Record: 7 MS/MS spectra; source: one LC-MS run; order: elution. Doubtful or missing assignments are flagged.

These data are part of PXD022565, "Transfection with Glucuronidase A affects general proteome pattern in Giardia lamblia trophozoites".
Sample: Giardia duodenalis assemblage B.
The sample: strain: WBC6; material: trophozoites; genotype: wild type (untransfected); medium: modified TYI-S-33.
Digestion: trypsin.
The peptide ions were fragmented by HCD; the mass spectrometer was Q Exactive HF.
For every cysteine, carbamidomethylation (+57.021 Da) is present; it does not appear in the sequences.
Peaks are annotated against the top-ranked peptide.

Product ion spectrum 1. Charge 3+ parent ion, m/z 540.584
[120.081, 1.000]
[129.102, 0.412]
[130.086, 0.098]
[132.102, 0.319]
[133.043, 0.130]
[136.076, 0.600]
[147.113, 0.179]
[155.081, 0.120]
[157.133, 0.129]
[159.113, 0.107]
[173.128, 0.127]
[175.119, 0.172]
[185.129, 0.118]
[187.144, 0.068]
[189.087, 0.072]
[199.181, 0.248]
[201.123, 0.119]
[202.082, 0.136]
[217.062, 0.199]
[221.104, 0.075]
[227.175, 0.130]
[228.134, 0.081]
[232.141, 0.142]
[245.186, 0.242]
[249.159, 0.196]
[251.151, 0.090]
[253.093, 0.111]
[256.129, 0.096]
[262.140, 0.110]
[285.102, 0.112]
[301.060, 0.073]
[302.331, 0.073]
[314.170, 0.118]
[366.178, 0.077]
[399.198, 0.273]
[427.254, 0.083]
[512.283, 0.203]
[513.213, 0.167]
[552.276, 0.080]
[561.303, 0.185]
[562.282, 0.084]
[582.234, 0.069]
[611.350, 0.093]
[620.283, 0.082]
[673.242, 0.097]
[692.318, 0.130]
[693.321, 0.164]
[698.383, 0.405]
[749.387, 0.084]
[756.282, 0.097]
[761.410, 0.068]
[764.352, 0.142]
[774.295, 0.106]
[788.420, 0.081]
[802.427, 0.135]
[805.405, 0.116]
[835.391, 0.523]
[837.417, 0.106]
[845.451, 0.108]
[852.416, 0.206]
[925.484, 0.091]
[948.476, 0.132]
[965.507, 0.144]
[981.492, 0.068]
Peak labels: y1 at 147.113, y2 at 262.140, y3 at 399.198, y4 at 512.283, y5 at 611.350, y6 at 698.383, y7 at 845.451, b2 at 285.102, b4 at 513.213, b5 at 673.242, b6 at 774.295, y1-H2O at 129.102, y1-NH3 at 130.086, b2-CH4SO at 221.104, b6-H2O at 756.282, internal-HLD at 366.178, imm(F) at 120.081, imm(C(cam)) at 133.043
Proposed peptides:
1. M(+15.99)HLDCTFSVLHDK selected as M+1	0.99
Formula: C69H107N19O22S2 | Share of listed intensity explained: 36%

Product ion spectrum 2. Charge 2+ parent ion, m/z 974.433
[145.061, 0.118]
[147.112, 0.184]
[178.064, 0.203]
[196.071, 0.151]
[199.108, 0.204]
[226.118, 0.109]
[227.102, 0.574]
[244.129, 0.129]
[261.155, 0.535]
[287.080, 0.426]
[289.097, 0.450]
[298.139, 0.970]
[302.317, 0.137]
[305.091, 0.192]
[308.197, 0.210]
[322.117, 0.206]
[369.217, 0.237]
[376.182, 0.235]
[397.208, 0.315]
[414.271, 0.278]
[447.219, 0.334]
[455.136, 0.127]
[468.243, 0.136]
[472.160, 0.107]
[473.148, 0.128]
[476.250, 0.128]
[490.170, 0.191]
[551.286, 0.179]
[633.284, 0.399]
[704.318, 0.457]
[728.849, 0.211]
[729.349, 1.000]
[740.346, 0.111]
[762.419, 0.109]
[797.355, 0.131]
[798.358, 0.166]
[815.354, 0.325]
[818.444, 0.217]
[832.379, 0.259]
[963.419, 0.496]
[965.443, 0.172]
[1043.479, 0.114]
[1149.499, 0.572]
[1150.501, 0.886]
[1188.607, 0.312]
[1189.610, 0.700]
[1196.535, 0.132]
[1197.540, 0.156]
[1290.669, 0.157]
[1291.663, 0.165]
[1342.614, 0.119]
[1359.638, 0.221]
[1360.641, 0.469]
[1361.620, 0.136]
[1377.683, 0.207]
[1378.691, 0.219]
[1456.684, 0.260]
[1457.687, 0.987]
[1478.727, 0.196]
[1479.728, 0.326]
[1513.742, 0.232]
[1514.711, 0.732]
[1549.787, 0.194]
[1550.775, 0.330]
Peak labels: y1 at 147.112, y2 at 261.155, y3 at 376.182, y4 at 447.219, y6 at 633.284, y7 at 704.318, y8 at 832.379, y9 at 963.419, y10 at 1149.499, y12 at 1359.638, y13 at 1456.684, y13^2 at 728.849, b2 at 145.061, b3 at 305.091, b5 at 490.170, b8 at 797.355, y2-NH3 at 244.129, y8-NH3 at 815.354, y12-NH3 at 1342.614, b3-H2O at 287.080, b5-H2O at 472.160, b5-NH3 at 473.148, internal-PPI at 308.197, y13^2 iso1 at 729.349, b8 iso1 at 798.358, y10 iso1 at 1150.501, y12 iso1 at 1360.641, y13 iso1 at 1457.687
Proposed peptides:
1. GSCQGPPIWMQAGEADNK selected as M+2	0.99
Formula: C81H124N24O28S2 | Share of listed intensity explained: 51%

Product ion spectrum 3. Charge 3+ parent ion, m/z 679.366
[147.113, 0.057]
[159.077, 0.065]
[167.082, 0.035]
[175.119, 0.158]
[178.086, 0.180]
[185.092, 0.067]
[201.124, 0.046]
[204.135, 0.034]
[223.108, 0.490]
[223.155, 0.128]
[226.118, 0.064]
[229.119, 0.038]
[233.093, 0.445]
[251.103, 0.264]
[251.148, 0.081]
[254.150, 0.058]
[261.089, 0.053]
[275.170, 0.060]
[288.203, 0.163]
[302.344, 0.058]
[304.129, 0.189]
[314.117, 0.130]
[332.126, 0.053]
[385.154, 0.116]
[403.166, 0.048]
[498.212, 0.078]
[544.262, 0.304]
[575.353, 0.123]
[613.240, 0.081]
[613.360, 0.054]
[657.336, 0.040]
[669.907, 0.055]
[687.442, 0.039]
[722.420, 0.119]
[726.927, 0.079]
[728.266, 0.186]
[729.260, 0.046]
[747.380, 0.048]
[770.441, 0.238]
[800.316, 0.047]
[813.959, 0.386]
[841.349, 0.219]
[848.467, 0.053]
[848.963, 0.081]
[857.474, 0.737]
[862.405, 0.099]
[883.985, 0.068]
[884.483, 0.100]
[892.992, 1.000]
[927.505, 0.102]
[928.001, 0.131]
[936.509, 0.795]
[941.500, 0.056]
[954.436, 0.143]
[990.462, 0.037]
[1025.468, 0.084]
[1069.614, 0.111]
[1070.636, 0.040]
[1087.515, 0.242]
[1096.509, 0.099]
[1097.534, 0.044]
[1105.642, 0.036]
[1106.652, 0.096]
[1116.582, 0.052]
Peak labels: y1 at 175.119, y5 at 575.353, y6 at 722.420, y9 at 1069.614, y10^2 at 613.360, y11^2 at 669.907, y12^2 at 726.927, y13^2 at 770.441, y14^2 at 813.959, y15^2 at 857.474, y16^2 at 892.992, y17^2 at 936.509, b2 at 251.103, b12^2 at 657.336, y15-H2O^2 at 848.467, y15-NH3^2 at 848.963, y16-H2O^2 at 883.985, y16-NH3^2 at 884.483, y17-H2O^2 at 927.505, y17-NH3^2 at 928.001, b2-H2O at 233.093, b3-H2O at 304.129, a2 at 223.108, internal-SA at 159.077, internal-TV at 201.124
Proposed peptides:
1. YSASSSNIRPLHFTVLSR selected as M+1	0.99
Formula: C90H143N27O27 | Share of listed intensity explained: 63%

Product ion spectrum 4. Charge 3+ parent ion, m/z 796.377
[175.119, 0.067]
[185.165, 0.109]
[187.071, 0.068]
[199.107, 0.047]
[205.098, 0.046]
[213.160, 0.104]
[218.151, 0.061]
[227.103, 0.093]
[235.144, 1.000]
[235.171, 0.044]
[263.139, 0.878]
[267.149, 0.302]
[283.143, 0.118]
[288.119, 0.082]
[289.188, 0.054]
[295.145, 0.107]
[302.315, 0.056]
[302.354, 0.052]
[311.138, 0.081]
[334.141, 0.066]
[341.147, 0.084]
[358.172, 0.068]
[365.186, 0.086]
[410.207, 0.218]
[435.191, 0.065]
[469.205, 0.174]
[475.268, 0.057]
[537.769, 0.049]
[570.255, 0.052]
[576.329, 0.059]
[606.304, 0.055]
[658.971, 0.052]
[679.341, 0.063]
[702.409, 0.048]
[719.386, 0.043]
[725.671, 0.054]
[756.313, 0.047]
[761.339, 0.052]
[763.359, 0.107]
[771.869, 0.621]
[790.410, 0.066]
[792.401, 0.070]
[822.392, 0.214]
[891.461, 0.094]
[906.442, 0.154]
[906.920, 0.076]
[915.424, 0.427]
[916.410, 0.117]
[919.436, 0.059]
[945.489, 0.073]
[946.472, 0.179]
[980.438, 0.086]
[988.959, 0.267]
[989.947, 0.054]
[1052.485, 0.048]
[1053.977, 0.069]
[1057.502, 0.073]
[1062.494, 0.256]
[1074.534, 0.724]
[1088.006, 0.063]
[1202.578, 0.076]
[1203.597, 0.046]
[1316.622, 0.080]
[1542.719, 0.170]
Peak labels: y4 at 576.329, y6 at 792.401, y7 at 906.442, y9 at 1074.534, y9^2 at 537.769, y11 at 1316.622, y13 at 1542.719, y13^2 at 771.869, y14^2 at 822.392, y16^2 at 915.424, y17^2 at 988.959, y18^2 at 1062.494, b2 at 263.139, b3 at 410.207, y9-NH3 at 1057.502, y13-NH3^2 at 763.359, y16-NH3^2 at 906.920, y17-NH3^2 at 980.438, y18-NH3^2 at 1053.977, a2 at 235.144, internal-GE at 187.071, internal-TP at 199.107, internal-FG at 205.098, internal-PE at 227.103, internal-FF-CO at 267.149, internal-YF-CO at 283.143, internal-GET at 288.119, internal-FF at 295.145, internal-YF at 311.138, internal-FGE at 334.141, internal-PEN at 341.147, internal-PENQ at 469.205
Proposed peptides:
1. VYFFGETPENQPANSELCRK selected as M+1	0.99
Formula: C105H156N28O34S | Share of listed intensity explained: 76%

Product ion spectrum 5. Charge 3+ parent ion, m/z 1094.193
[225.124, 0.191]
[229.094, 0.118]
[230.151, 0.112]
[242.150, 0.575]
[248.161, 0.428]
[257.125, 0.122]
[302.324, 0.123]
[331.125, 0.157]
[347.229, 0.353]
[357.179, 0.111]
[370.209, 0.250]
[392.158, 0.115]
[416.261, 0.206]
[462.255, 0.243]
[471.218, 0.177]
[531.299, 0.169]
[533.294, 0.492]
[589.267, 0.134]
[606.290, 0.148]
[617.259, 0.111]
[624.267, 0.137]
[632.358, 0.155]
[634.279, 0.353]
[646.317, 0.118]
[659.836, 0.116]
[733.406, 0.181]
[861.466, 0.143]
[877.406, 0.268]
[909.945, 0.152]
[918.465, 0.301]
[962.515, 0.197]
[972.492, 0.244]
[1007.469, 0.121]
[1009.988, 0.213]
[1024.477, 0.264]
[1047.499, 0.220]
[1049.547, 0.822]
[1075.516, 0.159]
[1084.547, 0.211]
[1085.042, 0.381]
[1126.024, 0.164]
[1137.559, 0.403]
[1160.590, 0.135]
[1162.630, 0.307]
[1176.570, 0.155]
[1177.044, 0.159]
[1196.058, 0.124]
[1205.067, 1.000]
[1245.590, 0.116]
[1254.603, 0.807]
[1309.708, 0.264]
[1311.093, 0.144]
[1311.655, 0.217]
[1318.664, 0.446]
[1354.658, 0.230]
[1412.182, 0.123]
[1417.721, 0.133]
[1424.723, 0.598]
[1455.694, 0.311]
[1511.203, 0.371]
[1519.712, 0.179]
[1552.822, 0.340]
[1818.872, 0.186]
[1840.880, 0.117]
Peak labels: y3 at 416.261, y5 at 646.317, y8 at 918.465, y9 at 1047.499, y10 at 1160.590, y12 at 1318.664, y12^2 at 659.836, y13 at 1417.721, y17 at 1818.872, y17^2 at 909.945, y19^2 at 1009.988, y20^2 at 1075.516, y21^2 at 1126.024, y22^2 at 1176.570, y23^2 at 1205.067, y24^2 at 1254.603, y26^2 at 1354.658, y27^2 at 1412.182, y28^2 at 1455.694, y29^2 at 1519.712, b2 at 242.150, b3 at 370.209, y23-H2O^2 at 1196.058, y24-H2O^2 at 1245.590, y29-NH3^2 at 1511.203, b2-NH3 at 225.124, internal-QQ at 257.125, internal-QSD at 331.125, internal-EQV at 357.179
Proposed peptides:
1. IQQSDSIVGTTMAESGEQVGTLEGSKDDIQR selected as M+1	0.99
Formula: C133H223N39O55S | Share of listed intensity explained: 46%

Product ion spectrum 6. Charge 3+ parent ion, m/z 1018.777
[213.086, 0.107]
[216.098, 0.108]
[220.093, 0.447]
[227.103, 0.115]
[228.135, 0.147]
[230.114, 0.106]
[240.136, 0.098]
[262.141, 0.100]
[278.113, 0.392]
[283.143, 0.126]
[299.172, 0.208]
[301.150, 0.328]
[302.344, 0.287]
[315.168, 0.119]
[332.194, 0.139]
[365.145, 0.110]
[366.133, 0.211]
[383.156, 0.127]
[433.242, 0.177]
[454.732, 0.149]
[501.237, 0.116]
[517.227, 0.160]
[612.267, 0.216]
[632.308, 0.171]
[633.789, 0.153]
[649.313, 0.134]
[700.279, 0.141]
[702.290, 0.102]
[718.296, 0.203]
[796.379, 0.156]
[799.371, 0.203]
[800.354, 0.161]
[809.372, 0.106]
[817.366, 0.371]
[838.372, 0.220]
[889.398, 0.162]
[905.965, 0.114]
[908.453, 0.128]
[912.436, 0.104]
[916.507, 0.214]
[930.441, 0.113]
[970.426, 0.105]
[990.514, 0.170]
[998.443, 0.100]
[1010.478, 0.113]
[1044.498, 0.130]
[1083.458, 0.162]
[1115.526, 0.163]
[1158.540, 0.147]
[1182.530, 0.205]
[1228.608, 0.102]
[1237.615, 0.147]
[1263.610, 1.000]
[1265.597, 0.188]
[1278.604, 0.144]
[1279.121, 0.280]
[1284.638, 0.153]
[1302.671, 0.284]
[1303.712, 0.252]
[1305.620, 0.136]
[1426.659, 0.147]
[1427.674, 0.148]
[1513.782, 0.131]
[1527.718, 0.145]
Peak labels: y2 at 220.093, y3 at 383.156, y6 at 612.267, b3 at 301.150, b8 at 718.296, b9 at 817.366, b10 at 930.441, b11 at 1044.498, b12 at 1115.526, b13 at 1228.608, y3-H2O at 365.145, y3-NH3 at 366.133, b3-H2O at 283.143, b8-H2O at 700.279, b9-H2O at 799.371, b9-NH3 at 800.354, b10-H2O at 912.436, b15-NH3 at 1426.659, internal-TGA at 230.114, internal-LNA at 299.172, b15-NH3 iso1 at 1427.674
Proposed peptides:
1. SNVSSGDAVLNALNTGDFSMMN(+0.98)SQTGAYNS selected as M+1	0.40
2. SNVSSGDAVLNALN(+0.98)TGDFSMMNSQTGAYNS selected as M+1	0.30
3. SNVSSGDAVLNALNTGDFSMMNSQTGAYNS selected as M+2	0.15
4. SNVSSGDAVLNALNTGDFSMMNSQ(+0.98)TGAYNS selected as M+1	0.10

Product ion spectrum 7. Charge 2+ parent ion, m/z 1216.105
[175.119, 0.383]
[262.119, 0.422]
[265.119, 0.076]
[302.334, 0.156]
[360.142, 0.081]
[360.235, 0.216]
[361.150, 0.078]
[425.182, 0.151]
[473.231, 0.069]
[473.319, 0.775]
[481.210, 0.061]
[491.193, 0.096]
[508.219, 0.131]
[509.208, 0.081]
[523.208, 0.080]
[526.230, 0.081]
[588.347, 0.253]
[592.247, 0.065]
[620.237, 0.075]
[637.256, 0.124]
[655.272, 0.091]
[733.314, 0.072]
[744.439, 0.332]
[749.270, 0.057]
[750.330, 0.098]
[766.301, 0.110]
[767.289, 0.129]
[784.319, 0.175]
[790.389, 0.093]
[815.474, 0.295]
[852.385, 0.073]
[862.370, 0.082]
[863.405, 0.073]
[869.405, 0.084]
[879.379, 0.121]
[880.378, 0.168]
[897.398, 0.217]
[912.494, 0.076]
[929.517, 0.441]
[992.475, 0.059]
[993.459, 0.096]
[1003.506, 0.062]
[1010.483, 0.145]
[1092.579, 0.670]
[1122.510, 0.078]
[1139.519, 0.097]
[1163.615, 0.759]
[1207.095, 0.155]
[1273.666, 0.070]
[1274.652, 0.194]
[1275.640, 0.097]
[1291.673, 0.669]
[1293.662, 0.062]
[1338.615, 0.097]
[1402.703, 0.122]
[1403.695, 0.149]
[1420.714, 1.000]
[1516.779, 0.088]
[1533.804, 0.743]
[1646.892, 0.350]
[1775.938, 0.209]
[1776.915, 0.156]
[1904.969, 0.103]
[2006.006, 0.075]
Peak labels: y1 at 175.119, y3 at 360.235, y4 at 473.319, y5 at 588.347, y7 at 744.439, y8 at 815.474, y9 at 929.517, y10 at 1092.579, y11 at 1163.615, y12 at 1291.673, y13 at 1420.714, y14 at 1533.804, y15 at 1646.892, y16 at 1775.938, y17 at 1904.969, y18 at 2006.006, y18^2 at 1003.506, b2 at 262.119, b3 at 425.182, b4 at 526.230, b5 at 655.272, b6 at 784.319, b7 at 897.398, b8 at 1010.483, b9 at 1139.519, b11 at 1338.615, y9-NH3 at 912.494, y12-H2O at 1273.666, y12-NH3 at 1274.652, y13-H2O at 1402.703, y13-NH3 at 1403.695, y14-NH3 at 1516.779, b4-H2O at 508.219, b4-NH3 at 509.208, b5-H2O at 637.256, b6-H2O at 766.301, b6-NH3 at 767.289, b7-NH3 at 880.378, b8-H2O at 992.475, b8-NH3 at 993.459, a7 at 869.405, precursor-NH3^2 at 1207.095, internal-YT at 265.119, internal-TEE at 360.142
Proposed peptides:
1. FNYTEELLEQAYNAGVDLGKR selected as M+1	0.99
Formula: C108H164N28O36 | Share of listed intensity explained: 86%